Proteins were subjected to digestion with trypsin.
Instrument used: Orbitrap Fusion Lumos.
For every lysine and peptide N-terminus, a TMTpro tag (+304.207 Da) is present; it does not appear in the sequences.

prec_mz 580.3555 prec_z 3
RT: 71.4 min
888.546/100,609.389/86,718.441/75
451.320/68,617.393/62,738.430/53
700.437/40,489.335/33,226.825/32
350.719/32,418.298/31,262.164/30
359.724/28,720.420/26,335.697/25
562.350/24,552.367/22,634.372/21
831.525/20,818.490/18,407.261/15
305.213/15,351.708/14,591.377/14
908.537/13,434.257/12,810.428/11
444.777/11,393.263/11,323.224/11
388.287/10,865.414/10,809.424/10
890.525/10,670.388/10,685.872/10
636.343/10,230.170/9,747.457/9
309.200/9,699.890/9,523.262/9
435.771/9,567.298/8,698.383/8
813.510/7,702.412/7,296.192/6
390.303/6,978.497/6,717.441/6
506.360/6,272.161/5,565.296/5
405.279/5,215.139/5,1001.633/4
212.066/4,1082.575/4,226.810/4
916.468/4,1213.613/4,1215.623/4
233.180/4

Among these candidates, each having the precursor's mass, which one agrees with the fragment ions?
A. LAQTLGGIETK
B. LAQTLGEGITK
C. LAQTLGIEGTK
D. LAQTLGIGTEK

Answer: C

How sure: 99%
Annotation:
215.14	internal-TL
272.16	internal-TLG
296.19	y3-H2O++
305.21	cleaved tag
390.30	a1
418.30	b1
451.32	y1
489.34	b2
552.37	y2
591.38	y3-H2O
609.39	y3
617.39	b3
700.44	b4-H2O
718.44	b4
720.42	y4-H2O
738.43	y4
813.51	b5-H2O
831.53	b5
888.55	b6
890.53	y6-H2O
908.54	y6
1001.63	b7